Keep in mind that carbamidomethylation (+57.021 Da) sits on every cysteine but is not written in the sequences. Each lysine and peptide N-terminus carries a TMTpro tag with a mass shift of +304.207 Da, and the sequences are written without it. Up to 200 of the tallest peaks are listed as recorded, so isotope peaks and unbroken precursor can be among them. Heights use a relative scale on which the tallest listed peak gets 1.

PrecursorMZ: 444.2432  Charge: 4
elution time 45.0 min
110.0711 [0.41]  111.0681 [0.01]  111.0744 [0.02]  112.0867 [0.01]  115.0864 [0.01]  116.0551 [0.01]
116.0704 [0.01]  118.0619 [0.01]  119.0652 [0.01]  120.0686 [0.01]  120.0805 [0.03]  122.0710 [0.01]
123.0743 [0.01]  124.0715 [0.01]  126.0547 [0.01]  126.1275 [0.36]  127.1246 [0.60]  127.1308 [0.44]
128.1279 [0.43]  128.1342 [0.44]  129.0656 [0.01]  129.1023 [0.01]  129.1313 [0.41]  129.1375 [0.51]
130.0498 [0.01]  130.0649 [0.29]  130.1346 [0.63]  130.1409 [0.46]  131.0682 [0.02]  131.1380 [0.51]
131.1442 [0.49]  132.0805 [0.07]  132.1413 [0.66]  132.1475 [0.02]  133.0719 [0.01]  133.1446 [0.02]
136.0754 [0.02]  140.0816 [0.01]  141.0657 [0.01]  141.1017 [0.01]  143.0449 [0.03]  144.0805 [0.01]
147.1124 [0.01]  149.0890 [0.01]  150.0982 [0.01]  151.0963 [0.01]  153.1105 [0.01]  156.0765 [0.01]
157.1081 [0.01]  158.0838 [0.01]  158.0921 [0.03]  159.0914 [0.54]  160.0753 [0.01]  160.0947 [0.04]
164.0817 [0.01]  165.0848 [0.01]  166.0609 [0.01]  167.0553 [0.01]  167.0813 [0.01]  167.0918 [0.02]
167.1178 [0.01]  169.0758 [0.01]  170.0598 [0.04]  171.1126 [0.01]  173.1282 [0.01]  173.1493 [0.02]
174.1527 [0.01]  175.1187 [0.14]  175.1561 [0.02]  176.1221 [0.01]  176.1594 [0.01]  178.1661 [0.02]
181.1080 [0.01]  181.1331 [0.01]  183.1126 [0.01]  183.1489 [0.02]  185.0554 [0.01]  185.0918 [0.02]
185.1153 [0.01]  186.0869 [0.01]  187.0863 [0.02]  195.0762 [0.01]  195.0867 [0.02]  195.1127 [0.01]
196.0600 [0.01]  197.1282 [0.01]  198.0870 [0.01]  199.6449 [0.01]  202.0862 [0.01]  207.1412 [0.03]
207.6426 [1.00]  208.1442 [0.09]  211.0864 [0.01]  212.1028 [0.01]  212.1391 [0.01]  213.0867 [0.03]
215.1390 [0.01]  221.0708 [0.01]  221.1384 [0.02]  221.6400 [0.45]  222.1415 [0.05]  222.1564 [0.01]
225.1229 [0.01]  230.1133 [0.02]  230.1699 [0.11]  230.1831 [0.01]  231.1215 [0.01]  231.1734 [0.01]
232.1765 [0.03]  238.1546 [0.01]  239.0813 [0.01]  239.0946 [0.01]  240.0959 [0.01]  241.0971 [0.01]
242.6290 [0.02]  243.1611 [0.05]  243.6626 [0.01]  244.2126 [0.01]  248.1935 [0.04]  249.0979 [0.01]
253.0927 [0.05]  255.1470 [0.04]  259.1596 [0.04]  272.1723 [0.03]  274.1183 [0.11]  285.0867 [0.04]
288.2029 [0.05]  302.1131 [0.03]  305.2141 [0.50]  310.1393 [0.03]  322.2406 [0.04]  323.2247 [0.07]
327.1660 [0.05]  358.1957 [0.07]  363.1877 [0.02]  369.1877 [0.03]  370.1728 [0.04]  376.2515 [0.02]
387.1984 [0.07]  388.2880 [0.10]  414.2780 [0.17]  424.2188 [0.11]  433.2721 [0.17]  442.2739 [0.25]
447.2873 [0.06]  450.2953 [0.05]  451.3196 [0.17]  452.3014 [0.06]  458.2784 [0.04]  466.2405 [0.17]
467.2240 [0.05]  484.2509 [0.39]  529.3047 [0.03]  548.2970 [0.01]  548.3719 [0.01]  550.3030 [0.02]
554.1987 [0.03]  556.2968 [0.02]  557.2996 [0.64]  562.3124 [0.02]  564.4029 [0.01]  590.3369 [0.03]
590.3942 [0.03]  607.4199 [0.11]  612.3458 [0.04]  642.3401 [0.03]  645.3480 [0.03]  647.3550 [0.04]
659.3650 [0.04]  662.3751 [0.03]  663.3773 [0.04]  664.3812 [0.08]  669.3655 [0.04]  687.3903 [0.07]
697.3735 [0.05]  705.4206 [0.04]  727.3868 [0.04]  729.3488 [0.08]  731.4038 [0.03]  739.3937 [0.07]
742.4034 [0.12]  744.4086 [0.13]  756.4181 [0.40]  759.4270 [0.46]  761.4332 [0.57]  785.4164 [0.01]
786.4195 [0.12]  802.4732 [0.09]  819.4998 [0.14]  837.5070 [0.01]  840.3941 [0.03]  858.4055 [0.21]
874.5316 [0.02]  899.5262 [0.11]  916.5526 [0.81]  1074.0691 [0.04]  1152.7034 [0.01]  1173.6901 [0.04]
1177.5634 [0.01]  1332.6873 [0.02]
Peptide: HDWDPPDRK, probability 99%
Chemical formula: C67[13C]14H122N18[15N]4O22 | Matched intensity: 60% | Bond coverage: 6 of 8 | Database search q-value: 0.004 | Taxon: Mus musculus | Neutral mass: 1772.944 Da | Residues whose order the peaks leave open: W3-D4, P6-D7
Marked peaks:
mz,ion
451.3196,y1
607.4199,y2
819.4998,y4
916.5526,y5
1332.6873,y8
442.2739,b1
221.6400,b1²⁺
557.2996,b2
858.4055,b4
590.3942,y2-NH3
705.4206,y3-NH3
802.4732,y4-NH3
899.5262,y5-NH3
363.1877,b3-H2O²⁺
840.3941,b4-H2O
414.2780,a1
529.3047,a2
310.1393,DPP internal
369.1877,PDR internal
466.2405,PPDR internal
110.0711,Imm-H
112.0867,Imm-R-NH3
159.0914,Imm-W
305.2141,tag ion
126.1275,tag reporter
127.1246,tag reporter
127.1308,tag reporter
128.1279,tag reporter
128.1342,tag reporter
129.1313,tag reporter
129.1375,tag reporter
130.1346,tag reporter
130.1409,tag reporter
131.1380,tag reporter
131.1442,tag reporter
132.1413,tag reporter
132.1475,tag reporter
133.1446,tag reporter
111.0744,Imm-H M+1
160.0947,Imm-W M+1
222.1415,b1²⁺ M+1

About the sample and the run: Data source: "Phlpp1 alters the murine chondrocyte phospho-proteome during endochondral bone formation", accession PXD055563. Source organism: Mus musculus. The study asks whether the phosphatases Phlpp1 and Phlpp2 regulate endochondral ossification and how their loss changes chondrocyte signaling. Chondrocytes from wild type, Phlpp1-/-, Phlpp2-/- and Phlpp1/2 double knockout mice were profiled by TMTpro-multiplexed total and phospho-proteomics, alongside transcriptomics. Recorded for this sample: material: chondrocytes; extract: total protein (unenriched); fraction: 10. Protease: trypsin. These spectra were measured on Orbitrap Fusion Lumos.